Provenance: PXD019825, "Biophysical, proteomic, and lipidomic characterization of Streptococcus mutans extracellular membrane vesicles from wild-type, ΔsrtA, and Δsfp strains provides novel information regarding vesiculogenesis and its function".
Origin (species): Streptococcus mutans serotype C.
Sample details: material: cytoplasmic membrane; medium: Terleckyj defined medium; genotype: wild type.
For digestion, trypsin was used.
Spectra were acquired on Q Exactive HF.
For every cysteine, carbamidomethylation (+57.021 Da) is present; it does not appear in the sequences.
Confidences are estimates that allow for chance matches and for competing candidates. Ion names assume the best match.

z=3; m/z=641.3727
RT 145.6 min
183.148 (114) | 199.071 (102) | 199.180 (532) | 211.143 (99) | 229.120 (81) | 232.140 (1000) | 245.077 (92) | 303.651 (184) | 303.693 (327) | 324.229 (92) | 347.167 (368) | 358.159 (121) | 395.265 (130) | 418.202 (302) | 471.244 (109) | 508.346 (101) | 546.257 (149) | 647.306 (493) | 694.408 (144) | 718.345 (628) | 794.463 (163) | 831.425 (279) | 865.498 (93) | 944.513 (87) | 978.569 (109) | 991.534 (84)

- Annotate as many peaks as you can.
  232.140 (y2), 347.167 (y3), 418.202 (y4), 546.257 (y5), 647.306 (y6), 718.345 (y7), 831.425 (y8), 944.513 (y9), 471.244 (b4), 794.463 (b7), 978.569 (b9), 199.180 (a2), 183.148 (internal LP-CO), 211.143 (internal LP), 229.120 (internal ID), 245.077 (internal DE), 324.229 (internal LPI), 358.159 (internal IDE), 395.265 (internal PIIA), 508.346 (internal PIIAL)

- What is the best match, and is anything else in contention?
  LIDELPIIALLATQAN[Deamidated]GR, near certain

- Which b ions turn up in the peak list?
  b4, b7 and b9.

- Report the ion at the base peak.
  mz=232.140; ion=y2; description=the last 2 residues (GR), charge 1+